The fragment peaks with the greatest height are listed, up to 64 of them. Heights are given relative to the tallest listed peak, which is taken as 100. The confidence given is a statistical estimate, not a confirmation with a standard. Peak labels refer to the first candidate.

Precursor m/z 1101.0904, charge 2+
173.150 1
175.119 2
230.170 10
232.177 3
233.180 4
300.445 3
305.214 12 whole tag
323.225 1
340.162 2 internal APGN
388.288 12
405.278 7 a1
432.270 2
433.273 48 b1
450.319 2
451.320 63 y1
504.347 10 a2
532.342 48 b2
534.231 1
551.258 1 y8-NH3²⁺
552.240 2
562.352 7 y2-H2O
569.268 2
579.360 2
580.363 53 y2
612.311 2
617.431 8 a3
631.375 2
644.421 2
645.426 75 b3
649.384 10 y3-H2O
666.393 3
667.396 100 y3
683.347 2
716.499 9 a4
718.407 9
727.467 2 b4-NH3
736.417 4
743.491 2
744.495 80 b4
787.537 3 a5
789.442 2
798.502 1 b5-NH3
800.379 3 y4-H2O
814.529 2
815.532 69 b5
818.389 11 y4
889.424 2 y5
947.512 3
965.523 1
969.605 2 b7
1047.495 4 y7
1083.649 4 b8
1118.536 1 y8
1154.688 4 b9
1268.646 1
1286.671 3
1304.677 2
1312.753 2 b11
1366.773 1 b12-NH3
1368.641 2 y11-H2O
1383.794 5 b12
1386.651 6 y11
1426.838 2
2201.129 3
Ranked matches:
1. [TMTpro]-QVLVAPGNAGTAC[Trioxidation]SEK[TMTpro]	90%
Mods: a TMTpro tag on the N-terminus, trioxidation on C13 and a TMTpro tag on K16
Calculated mass: 2200.1655 Da
Mass error: +0.3 ppm
Matched intensity: 88%
From protein: Trifunctional purine biosynthetic protein adenosine-3 (GART, P22102)
Organism: Homo sapiens
Observed mass: 2200.166 Da
Order taken from the database: P6-G7, G10-T11

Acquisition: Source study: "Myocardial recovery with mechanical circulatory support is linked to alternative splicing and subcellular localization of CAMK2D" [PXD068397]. Sample: Homo sapiens. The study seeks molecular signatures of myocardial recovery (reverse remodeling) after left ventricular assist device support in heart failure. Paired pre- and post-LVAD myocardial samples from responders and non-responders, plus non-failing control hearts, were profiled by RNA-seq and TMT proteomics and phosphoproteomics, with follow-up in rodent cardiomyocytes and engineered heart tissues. Protease: trypsin. The data come from Q Exactive HF-X. Processing: isotope clusters collapsed and converted to charge 1; other peaks left as measured.